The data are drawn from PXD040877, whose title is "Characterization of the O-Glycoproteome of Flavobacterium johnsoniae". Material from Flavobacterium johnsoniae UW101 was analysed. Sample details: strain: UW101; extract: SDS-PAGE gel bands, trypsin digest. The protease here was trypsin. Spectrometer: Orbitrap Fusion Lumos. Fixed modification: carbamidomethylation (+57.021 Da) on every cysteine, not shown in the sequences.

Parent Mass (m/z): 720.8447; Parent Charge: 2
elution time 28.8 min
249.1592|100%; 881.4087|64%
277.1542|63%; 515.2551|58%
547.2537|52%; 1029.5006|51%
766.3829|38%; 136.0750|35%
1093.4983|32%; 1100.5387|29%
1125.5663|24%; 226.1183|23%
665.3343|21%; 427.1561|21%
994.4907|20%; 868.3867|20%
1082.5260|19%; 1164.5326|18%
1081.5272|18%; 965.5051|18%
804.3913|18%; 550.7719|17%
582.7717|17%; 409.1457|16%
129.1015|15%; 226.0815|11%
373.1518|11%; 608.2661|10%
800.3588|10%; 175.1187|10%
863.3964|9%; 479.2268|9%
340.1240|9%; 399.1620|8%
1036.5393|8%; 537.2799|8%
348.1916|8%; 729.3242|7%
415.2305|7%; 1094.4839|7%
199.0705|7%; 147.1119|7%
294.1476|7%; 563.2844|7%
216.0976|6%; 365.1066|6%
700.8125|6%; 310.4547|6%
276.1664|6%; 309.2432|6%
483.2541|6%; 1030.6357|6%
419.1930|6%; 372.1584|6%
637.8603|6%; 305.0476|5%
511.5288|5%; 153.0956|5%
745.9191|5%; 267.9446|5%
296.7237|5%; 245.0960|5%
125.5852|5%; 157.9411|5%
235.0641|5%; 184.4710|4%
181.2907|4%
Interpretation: YIAPQM[Oxidation]IENAM[Oxidation]K [0.99]
Formula: C62H101N15O20S2; Theoretical neutral mass: 1439.6789 Da; Error: -2.8 ppm; Matched intensity: 54%; Cleavages seen: 7 of 11; Precursor neutral mass: 1439.675 Da; Stretches of unproven order: Y1-I2, P4-Q5, M6-I7, N9-A10
Peak annotations: 129.1015 (y1-H2O), 136.0750 (imm Y), 147.1119 (y1), 249.1592 (a2), 277.1542 (b2), 294.1476 (y2), 348.1916 (b3), 373.1518 (int PQM[Oxidation]), 415.2305 (y4-CH4SO), 479.2268 (y4), 515.2551 (y9-CH4SO^2+), 547.2537 (y9^2+), 550.7719 (y10-CH4SO^2+), 582.7717 (y10^2+), 608.2661 (y5), 729.3242 (int PQM[Oxidation]IEN), 804.3913 (y7-CH4SO), 868.3867 (y7), 1029.5006 (y9-CH4SO), 1093.4983 (y9), 1100.5387 (y10-CH4SO), 1164.5326 (y10)
Probable second peptide in the scan: ENNSIDTGANFTR, charge 2, m/z 719.83; its peaks: 175.1187 (y1), 276.1664 (y2), 537.2799 (y4), 665.3343 (y6), 766.3829 (y7), 881.4087 (y8), 994.4907 (y9), 1081.5272 (y10)